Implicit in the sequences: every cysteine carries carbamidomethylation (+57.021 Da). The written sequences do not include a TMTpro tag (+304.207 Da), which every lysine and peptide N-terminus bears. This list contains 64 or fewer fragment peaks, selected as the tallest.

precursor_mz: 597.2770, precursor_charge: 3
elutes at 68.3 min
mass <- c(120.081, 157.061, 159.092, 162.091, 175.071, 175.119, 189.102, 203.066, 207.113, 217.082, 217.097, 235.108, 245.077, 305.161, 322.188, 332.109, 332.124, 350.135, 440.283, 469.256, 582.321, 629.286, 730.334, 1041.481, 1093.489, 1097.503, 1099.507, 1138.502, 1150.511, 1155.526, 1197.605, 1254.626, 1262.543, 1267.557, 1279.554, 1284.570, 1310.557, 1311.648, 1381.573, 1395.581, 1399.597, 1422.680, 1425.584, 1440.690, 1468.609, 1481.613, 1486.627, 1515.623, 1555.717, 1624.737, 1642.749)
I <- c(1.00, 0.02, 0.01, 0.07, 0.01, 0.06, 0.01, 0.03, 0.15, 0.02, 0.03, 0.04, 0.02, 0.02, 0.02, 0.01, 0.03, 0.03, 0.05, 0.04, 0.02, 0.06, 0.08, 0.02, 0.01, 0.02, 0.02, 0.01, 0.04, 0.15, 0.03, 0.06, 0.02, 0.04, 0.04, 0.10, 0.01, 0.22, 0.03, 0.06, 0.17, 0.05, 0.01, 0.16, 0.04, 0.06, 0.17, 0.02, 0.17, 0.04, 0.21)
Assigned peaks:
m/z 175.119: y1+ +R
m/z 322.188: y2+ +F
m/z 469.256: y3+ +F
m/z 629.286: y4+ +C
m/z 730.334: y5+ +T
m/z 305.161: y2-NH3+
m/z 332.109: int. SDE
m/z 120.081: immonium F
Proposed sequence: FSDEGGYTCFFR (prob. 90%)
Monoisotopic mass: 1788.8102 Da
Mass error: -0.6 ppm
Precursor neutral mass: 1788.809 Da

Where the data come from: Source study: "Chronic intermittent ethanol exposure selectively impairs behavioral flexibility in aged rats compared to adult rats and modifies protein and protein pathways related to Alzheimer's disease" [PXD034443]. In terms of species, the sample is from Rattus norvegicus. Conditions of this sample: material: hippocampus; time: young adult (8 weeks old at start); tmt mix: ethanol gavage and water gavage rats; fraction: 5. Digest: trypsin. Mass spectrometer: Q Exactive HF.